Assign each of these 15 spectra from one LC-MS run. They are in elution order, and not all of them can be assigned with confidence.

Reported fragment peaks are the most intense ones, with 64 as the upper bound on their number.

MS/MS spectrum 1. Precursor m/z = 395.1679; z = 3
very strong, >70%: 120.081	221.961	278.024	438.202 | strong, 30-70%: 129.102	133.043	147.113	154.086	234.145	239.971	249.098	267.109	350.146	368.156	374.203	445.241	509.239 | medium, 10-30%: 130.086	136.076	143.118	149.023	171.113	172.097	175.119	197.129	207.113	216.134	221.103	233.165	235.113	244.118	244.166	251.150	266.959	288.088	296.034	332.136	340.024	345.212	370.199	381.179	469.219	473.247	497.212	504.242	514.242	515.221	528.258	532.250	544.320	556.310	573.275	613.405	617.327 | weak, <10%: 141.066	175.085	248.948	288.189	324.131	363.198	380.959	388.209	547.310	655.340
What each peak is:
mz,ion
120.08,immonium F
129.10,y1-H2O
130.09,y1-NH3
133.04,immonium C(cam)
147.11,y1
216.13,y2-H2O
234.15,y2
249.10,b2-H2O
267.11,b2
350.15,b3-H2O
368.16,b3
374.20,y4-CH4SO
381.18,y3
438.20,y4
445.24,y5-CH4SO
497.21,b4-H2O
509.24,y5
515.22,b4
Candidate: EHTFC[+57.0215]AGM[+15.9949]SK [99%]
Calculated monoisotopic mass: 1182.4798 Da
Precursor mass error: +1.8 ppm
From protein: Haptoglobin (HP, P00738)
Organism: Homo sapiens
Measured neutral mass: 1182.482 Da

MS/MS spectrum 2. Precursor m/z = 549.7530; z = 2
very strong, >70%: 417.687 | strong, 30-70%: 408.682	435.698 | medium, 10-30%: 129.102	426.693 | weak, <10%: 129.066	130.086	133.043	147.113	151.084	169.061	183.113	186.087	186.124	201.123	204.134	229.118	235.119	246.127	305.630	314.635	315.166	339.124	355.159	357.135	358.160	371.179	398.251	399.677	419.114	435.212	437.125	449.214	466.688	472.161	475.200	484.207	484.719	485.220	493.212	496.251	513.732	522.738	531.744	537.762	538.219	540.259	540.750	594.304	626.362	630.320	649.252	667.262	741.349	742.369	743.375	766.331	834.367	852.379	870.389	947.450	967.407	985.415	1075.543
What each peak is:
mz,ion
129.10,y1-H2O
130.09,y1-NH3
147.11,y1
186.12,y2-H2O
201.12,a2
204.13,y2
229.12,b2
305.63,y5-H2O++
314.64,y5++
339.12,y3-H2O
357.14,y3
358.16,b3
371.18,y6++
426.69,y7-H2O++
435.70,y7++
472.16,y4
484.21,y8-H2O++
493.21,y8++
538.22,internal-LRDE[+23.9581]
540.75,p-H2O++
741.35,y6
742.37,b6
852.38,y7-H2O
870.39,y7
967.41,y8-H2O
985.42,y8
Candidate: LDELRDEGK + an aluminium ion in place of three protons (+23.958 Da) (site open) [90%]
From protein: Albumin (ALB, P02768)
Organism: Homo sapiens
Measured neutral mass: 1097.491 Da

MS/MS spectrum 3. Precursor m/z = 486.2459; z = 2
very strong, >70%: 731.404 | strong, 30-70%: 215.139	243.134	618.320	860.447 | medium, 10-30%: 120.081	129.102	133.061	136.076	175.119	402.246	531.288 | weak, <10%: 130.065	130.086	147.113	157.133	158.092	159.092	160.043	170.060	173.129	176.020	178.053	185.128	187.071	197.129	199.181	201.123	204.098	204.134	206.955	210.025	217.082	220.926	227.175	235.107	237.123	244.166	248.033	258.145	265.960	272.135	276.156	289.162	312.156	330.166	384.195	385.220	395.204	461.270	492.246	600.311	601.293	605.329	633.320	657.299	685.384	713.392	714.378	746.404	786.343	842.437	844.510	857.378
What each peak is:
mz,ion
120.08,immonium F
133.06,y1
136.08,immonium Y
187.07,y2-NH3
204.10,y2
492.25,b4
605.33,b5
Candidate: KTFDLYAN [60%]; else another sequence or form [40%]
Measured neutral mass: 970.477 Da

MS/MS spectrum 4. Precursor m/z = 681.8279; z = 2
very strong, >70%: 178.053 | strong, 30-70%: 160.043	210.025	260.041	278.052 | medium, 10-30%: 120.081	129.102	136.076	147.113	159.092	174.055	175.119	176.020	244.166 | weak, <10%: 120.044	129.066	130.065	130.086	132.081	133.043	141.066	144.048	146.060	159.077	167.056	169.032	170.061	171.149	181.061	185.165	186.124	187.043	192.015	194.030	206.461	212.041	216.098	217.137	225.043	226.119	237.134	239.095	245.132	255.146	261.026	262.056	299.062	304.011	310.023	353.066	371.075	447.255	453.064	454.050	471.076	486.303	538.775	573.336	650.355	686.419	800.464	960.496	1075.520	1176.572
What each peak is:
mz,ion
133.04,immonium C(cam)
159.09,immonium W
175.12,y1
486.30,y4
573.34,y5
686.42,y6
800.46,y7
960.50,y8
1075.52,y9
1176.57,y10
Candidate: WTDC[+57.0215]NLSPTLR [90%]
Calculated monoisotopic mass: 1361.6398 Da
Precursor mass error: +1.1 ppm
From protein: NACHT, LRR and PYD domains-containing protein 7 (NLRP7, Q8WX94)
Organism: Homo sapiens
Measured neutral mass: 1361.641 Da

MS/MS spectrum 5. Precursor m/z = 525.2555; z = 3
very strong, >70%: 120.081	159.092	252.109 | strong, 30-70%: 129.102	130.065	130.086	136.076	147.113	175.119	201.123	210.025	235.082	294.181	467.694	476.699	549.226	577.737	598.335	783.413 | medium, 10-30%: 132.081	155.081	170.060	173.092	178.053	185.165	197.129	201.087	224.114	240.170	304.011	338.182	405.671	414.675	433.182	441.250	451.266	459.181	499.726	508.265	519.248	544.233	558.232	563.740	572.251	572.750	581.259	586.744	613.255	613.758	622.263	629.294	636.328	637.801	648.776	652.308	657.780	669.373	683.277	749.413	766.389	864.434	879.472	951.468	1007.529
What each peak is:
mz,ion
129.10,y1-H2O
130.09,y1-NH3
136.08,immonium Y
147.11,y1
173.09,a2
201.09,b2
499.73,y9++
519.25,p-H2O+++
572.25,y10-H2O++
572.75,y10-NH3++
581.26,y10++
629.29,y11-NH3++
637.80,y11++
Candidate: EAVLYVDSQEAALK + a potassium ion in place of a proton (+37.956 Da) (site open) [40%]; else another sequence or form [60%]
Measured neutral mass: 1572.745 Da

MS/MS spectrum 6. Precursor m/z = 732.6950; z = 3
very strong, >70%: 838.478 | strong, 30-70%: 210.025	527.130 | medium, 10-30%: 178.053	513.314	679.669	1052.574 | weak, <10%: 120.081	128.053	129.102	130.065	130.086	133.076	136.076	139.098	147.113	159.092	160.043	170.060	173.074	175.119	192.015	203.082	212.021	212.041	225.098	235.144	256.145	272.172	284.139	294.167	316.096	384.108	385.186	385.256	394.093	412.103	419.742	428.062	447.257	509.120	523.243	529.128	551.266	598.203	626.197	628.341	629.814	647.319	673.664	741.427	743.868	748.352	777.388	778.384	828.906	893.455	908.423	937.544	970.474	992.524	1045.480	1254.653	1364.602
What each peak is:
mz,ion
129.10,y1-H2O
130.09,y1-NH3
147.11,y1
159.09,immonium W
523.24,y9++
551.27,y5
647.32,y17+++
679.67,y18+++
778.38,y14++
828.91,y15++
908.42,y8
970.47,y17++
1045.48,y9
Candidate: GTPPWTPLSNVHELDTSSEK isolated at M+1 [90%]
Calculated monoisotopic mass: 2194.0542 Da
From protein: Wee1-like protein kinase 2 (WEE2, P0C1S8)
Organism: Homo sapiens
Measured neutral mass: 2195.063 Da (M+1 peak)

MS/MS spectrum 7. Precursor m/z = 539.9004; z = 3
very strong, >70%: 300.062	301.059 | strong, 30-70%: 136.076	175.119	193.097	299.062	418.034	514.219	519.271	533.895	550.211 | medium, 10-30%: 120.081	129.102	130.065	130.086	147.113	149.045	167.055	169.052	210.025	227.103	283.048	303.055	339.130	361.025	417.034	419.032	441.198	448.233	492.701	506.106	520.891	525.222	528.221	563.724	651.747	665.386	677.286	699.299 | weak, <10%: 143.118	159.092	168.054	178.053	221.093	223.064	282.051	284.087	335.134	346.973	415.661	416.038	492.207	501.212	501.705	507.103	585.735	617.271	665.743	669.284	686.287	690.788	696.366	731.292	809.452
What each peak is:
mz,ion
136.08,immonium Y
159.09,immonium W
175.12,y1
193.10,a2
221.09,b2
335.13,b3
448.23,y3
492.70,y9++
519.27,y4
520.89,y13+++
533.90,p-H2O+++
585.74,y10++
617.27,b5-NH3
690.79,y12-NH3++
699.30,y12++
Candidate: GYNIWTGGPDAC[+57.0215]LR plus a potassium ion in place of a proton (+37.956 Da), site not determined [90%]
From protein: Transducin-like enhancer protein 6 (TLE6, Q9H808)
Organism: Homo sapiens
Measured neutral mass: 1616.679 Da

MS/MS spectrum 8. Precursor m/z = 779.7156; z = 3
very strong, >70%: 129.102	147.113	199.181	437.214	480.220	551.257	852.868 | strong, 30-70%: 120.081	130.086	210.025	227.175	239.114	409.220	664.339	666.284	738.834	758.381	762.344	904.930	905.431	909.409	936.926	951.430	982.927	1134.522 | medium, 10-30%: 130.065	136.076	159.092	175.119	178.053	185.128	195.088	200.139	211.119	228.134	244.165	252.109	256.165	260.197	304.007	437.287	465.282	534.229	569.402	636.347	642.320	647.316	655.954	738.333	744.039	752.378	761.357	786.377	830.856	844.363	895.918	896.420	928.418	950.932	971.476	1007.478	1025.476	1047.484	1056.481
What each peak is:
mz,ion
120.08,immonium F
129.10,y1-H2O
130.09,y1-NH3
147.11,y1
199.18,a2
227.18,b2
260.20,y2
437.29,a4
465.28,b4
569.40,y5-CH4SO
758.38,p-CH4SO+++
786.38,y6
844.36,b15-NH3++
852.87,b15++
904.93,y16-CH4SO++
905.43,y16-CH4SO++ isotope
909.41,b16++
928.42,y16-NH3++
936.93,y16++
982.93,b17++
1047.48,y18-NH3++
Candidate: IITHPNFNGNTLDNDIM[+15.9949]LIK and a potassium ion in place of a proton (+37.956 Da), position not fixed by the fragments [40%]; else another sequence or form [60%]
Measured neutral mass: 2336.125 Da

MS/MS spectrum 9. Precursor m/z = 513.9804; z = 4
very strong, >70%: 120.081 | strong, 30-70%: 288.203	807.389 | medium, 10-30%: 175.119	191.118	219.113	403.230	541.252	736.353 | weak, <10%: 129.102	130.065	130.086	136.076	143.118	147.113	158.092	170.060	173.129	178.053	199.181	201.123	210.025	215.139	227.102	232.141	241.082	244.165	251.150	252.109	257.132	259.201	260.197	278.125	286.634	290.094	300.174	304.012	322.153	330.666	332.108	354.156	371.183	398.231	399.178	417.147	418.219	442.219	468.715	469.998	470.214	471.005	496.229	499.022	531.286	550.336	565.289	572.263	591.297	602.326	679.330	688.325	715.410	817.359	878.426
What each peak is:
mz,ion
120.08,immonium F
158.09,y1-NH3
175.12,y1
191.12,internal-FA-CO
219.11,internal-FA
227.10,internal-EP
252.11,b3
288.20,y2
371.18,a4
399.18,b4
403.23,y3
442.22,a5
470.21,b5
531.29,y4
541.25,b6
602.33,y5
688.33,b7
715.41,y6
Candidate: GGHFAAFEEPELLAQDIR with an iron(III) ion in place of three protons (+52.911 Da) (unlocalised) [90%]
From protein: Epoxide hydrolase 1 (EPHX1, P07099)
Organism: Homo sapiens
Measured neutral mass: 2051.892 Da

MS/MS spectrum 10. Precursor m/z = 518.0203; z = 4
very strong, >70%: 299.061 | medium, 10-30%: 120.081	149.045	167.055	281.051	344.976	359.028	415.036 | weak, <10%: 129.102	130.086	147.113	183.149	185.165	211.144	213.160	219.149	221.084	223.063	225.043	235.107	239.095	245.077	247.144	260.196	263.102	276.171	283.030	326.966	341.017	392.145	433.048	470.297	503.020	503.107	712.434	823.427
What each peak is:
mz,ion
120.08,immonium F
129.10,y1-H2O
130.09,y1-NH3
147.11,y1
219.15,a2
247.14,b2
260.20,y2
470.30,y4-NH3
712.43,y6
Candidate: VFDEFKPLVEEPQNLIK and an aluminium ion in place of three protons (+23.958 Da), position not fixed by the fragments [40%]; else another sequence or form [60%]
Measured neutral mass: 2068.052 Da

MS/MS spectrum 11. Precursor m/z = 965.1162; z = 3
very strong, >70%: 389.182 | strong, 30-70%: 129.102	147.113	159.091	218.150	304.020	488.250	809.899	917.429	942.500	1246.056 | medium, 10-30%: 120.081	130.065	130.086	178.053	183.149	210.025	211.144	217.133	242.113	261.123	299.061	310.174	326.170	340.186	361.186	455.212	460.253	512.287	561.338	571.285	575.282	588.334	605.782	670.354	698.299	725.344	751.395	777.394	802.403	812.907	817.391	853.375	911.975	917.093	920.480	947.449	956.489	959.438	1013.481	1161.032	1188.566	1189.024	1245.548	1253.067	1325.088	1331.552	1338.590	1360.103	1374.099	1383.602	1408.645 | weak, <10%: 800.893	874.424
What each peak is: none
Candidate: no confident match
Measured neutral mass: 2892.327 Da

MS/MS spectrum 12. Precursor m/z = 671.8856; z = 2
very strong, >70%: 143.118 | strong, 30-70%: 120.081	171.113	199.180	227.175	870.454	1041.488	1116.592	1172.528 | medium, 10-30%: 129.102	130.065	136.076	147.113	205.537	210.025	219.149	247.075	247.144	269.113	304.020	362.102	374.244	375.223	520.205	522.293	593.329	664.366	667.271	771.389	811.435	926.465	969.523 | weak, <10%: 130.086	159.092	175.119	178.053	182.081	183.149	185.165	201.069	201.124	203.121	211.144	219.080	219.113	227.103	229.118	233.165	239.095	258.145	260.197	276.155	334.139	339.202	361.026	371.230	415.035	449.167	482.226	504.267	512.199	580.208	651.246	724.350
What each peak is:
mz,ion
120.08,immonium F
129.10,y1-H2O
130.09,y1-NH3
147.11,y1
199.18,a2
227.18,b2
260.20,y2
371.23,y3-H2O
374.24,b3
504.27,y4
771.39,y7
870.45,y8
969.52,y9
1116.59,y10
Candidate: ILFVVD[-18.0106]GLDELK [75%]; else ILFVVDGLDE[-18.0106]LK [5%]; else another sequence or form [20%]
The site of the modification is ambiguous.
From protein: NACHT, LRR and PYD domains-containing protein 7 (NLRP7, Q8WX94)
Organism: Homo sapiens
Measured neutral mass: 1341.757 Da

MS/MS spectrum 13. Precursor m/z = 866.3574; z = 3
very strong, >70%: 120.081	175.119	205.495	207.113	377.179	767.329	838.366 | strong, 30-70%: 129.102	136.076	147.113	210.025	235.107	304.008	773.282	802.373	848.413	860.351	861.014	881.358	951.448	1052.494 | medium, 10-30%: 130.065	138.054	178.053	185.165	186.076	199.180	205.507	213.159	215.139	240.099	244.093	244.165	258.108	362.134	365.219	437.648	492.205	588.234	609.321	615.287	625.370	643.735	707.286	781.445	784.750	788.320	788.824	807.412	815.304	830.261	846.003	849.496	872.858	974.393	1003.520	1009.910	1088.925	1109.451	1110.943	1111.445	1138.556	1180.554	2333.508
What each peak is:
mz,ion
120.08,immonium F
175.12,y1
207.11,a2
215.14,internal-TL
235.11,b2
244.09,internal-EN
258.11,internal-AAD
377.18,y3
492.21,y4
767.33,y7
788.32,y14++
788.82,y14++ isotope
838.37,y8
860.35,p-H2O+++
872.86,y15-NH3++
881.36,y15++
951.45,y9
974.39,y17++
1009.91,y18++
1052.49,y10
1180.55,y11
Candidate: SFENTAADWPEMQTLAGAFDSDR with a calcium ion in place of two protons (+37.947 Da); the site is not settled [90%]
From protein: NACHT, LRR and PYD domains-containing protein 5 (NLRP5, P59047)
Organism: Homo sapiens
Measured neutral mass: 2596.050 Da

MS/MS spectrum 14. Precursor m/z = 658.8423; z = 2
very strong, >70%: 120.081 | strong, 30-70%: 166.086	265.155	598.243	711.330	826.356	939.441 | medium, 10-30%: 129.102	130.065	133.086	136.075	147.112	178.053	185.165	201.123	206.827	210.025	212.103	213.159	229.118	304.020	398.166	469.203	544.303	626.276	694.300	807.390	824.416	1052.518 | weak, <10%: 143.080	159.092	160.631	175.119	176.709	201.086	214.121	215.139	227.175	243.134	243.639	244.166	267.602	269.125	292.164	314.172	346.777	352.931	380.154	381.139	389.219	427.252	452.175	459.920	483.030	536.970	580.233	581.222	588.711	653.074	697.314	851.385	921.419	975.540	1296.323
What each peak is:
mz,ion
120.08,immonium F
166.09,y1
201.12,a2
229.12,b2
265.16,y2
269.13,internal-PNG
314.17,internal-AEI
398.17,internal-PNGE
427.25,internal-AEIL
469.20,internal-PNGEA
598.24,internal-PNGEAE
626.28,b6
697.31,b7
826.36,b8
939.44,b9
1052.52,b10
Candidate: LDPNGEAEILVF [99%]
Calculated monoisotopic mass: 1315.6660 Da
Precursor mass error: +3.1 ppm
From protein: KH domain-containing protein 3 (KHDC3L, Q587J8)
Organism: Homo sapiens
Measured neutral mass: 1315.670 Da

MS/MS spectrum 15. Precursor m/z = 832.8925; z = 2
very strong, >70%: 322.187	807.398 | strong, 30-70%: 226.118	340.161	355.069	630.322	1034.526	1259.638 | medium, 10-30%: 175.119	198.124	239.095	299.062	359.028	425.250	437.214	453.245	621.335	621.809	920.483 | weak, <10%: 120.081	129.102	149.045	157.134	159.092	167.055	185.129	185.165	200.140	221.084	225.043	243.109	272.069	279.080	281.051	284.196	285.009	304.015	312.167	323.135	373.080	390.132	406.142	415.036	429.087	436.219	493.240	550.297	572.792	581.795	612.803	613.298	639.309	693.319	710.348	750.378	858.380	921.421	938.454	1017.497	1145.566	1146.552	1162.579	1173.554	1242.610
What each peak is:
mz,ion
120.08,immonium F
157.13,internal-AL-CO
175.12,y1
185.13,internal-AL
198.12,internal-PQ-CO
226.12,internal-PQ
243.11,internal-QN
279.08,a2
322.19,y2
340.16,internal-PQN
406.14,b3
437.21,y3
453.25,internal-PQNL
550.30,y4
572.79,y10-H2O++
581.80,y10++
621.34,y5
621.81,y11-NH3++
630.32,y11++
639.31,internal-PQNLGE
750.38,y6
807.40,y7
858.38,b7
920.48,y8
1017.50,y9-NH3
1034.53,y9
1145.57,y10-NH3
1162.58,y10
1242.61,y11-NH3
1259.64,y11
Candidate: C[+39.9949]YVPQNLGEALDFR [70%]; else another sequence or form [30%]
Measured neutral mass: 1663.770 Da

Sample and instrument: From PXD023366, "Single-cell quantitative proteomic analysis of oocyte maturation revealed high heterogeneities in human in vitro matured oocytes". The biological source of the sample is Homo sapiens. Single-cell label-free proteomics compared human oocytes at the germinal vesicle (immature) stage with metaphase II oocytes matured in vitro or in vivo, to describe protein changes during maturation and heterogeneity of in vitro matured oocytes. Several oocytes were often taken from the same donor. Conditions of this sample: material: oocyte (single cell); time: metaphase II; treatment: in vitro maturation. Protease: trypsin. Tandem mass spectra were obtained on Q Exactive HF by means of HCD fragmentation.